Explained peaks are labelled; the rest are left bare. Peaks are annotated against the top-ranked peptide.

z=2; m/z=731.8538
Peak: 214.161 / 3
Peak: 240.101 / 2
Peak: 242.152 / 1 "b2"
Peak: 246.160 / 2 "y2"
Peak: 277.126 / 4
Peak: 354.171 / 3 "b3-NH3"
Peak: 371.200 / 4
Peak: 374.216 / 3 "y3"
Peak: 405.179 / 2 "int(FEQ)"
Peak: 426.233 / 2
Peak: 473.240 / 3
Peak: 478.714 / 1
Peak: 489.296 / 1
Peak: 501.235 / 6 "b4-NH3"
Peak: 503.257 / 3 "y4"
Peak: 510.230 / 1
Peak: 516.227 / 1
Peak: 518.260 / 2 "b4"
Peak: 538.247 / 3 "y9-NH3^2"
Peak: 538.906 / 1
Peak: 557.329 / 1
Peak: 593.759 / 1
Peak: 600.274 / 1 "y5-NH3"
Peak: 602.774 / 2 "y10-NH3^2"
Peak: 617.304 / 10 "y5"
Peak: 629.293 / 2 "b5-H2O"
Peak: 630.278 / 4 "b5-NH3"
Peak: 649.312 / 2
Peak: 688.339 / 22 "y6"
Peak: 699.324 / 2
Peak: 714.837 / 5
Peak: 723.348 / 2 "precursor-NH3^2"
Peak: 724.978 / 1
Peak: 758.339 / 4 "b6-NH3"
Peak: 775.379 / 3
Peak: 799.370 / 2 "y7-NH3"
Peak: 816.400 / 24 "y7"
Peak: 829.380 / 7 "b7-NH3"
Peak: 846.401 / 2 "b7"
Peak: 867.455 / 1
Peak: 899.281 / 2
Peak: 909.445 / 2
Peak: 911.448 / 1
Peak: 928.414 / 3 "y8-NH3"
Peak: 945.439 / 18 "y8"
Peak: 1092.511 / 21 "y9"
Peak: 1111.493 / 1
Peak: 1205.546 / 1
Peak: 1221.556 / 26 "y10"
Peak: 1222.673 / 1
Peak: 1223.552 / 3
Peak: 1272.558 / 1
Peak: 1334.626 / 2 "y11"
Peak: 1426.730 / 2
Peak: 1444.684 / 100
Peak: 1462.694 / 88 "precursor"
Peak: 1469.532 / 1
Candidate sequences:
1) QLEFEQANEQAR	99%
Chemical formula: C61H95N19O23
Error: +5.6 ppm
Matched intensity: 63%
Neutral mass: 1461.693 Da
Order taken from the database: A11-R12

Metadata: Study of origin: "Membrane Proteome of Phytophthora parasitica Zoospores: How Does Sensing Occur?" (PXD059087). Sampled organism(s): Phytophthora nicotianae. The sample: material: zoospore flagella membrane fraction; time: zoospore stage; medium: V8 liquid medium, then 2% water agar for 7 days, zoospores released in water; extract: membrane-enriched (Mem-PER), SDS-PAGE gel band in-gel tryptic digest. The digest was prepared with trypsin. Data acquired on timsTOF Pro.